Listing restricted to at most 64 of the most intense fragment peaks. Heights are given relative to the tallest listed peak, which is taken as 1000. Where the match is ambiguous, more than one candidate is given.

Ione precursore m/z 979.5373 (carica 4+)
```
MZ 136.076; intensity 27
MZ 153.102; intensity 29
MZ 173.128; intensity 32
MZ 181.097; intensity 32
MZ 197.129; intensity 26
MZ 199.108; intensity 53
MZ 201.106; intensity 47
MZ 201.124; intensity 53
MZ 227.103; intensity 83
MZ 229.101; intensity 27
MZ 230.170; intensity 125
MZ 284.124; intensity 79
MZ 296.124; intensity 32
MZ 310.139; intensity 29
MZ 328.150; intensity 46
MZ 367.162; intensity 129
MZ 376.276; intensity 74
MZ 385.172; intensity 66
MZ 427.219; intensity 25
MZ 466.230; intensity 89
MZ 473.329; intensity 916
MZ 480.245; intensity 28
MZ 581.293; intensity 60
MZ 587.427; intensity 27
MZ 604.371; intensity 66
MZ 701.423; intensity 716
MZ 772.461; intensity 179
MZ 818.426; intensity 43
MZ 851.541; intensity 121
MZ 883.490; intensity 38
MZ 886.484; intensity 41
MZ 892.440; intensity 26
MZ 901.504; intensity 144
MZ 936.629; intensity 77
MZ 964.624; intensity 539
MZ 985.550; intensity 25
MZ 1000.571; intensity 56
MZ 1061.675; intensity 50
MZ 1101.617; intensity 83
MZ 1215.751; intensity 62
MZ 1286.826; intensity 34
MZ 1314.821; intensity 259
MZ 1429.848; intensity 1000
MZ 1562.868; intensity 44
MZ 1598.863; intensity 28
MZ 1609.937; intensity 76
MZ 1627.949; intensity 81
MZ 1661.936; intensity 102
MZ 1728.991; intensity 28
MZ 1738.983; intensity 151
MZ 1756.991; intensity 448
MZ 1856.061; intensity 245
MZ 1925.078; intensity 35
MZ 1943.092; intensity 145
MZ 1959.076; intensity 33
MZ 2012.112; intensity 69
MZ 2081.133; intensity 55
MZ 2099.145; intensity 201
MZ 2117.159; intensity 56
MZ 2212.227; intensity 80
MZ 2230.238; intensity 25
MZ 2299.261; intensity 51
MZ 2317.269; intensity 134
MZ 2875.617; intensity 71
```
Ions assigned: 136.076 = Imm-Y, 173.128 = SL-CO internal, 181.097 = PT-H2O internal, 199.108 = PT internal, 201.106 = PM-CO internal, 201.124 = SL internal, 227.103 = PE internal, 229.101 = PM internal, 230.170 = cleaved tag, 284.124 = PEG internal, 310.139 = PTQ[+0.9840]-H2O internal, 328.150 = PTQ[+0.9840] internal, 376.276 = y1, 385.172 = PEGT internal, 427.219 = PTQ[+0.9840]V internal, 466.230 = PPGVD internal, 473.329 = y2, 587.427 = b1, 604.371 = y3, 701.423 = y4, 772.461 = y5, 851.541 = b3, 883.490 = y6-H2O, 901.504 = y6, 936.629 = a4, 964.624 = b4, 1000.571 = y7, 1061.675 = b5, 1101.617 = y8, 1215.751 = b7, 1286.826 = a8, 1314.821 = b8, 1429.848 = b9, 1598.863 = y13, 1609.937 = b11-H2O, 1627.949 = b11, 1728.991 = a12, 1738.983 = b12-H2O, 1756.991 = b12, 1856.061 = b13, 1925.078 = b14-H2O, 1943.092 = b14, 2012.112 = b15-H2O, 2099.145 = b16-H2O, 2117.159 = b16, 2212.227 = b17-H2O, 2230.238 = b17, 2299.261 = b18-H2O, 2317.269 = b18
Matches:
- [+229.1629]-K[+229.1629]YTLPPGVDPTQ[+0.9840]VSSSLSPEGTLTVEAPMPK[+229.1629]: high
Modified residues: a TMT 6/10/11-plex tag on the N-terminus, a TMT 6/10/11-plex tag on K1, deamidation on Q12 and a TMT 6/10/11-plex tag on K31; Molecular formula: C167[13C]12H291N36[15N]3O55S; Theoretical neutral mass: 3914.1207 Da; Mass error: -0.2 ppm; Intensity explained: 91%; Bond coverage: 22 of 30; Species: Homo sapiens

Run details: Sample species: Homo sapiens. The protein sample was treated with trypsin for digestion. Data were collected on Q Exactive HF-X. Fragment peaks have been charge-reduced to 1+ wherever their charge could be determined.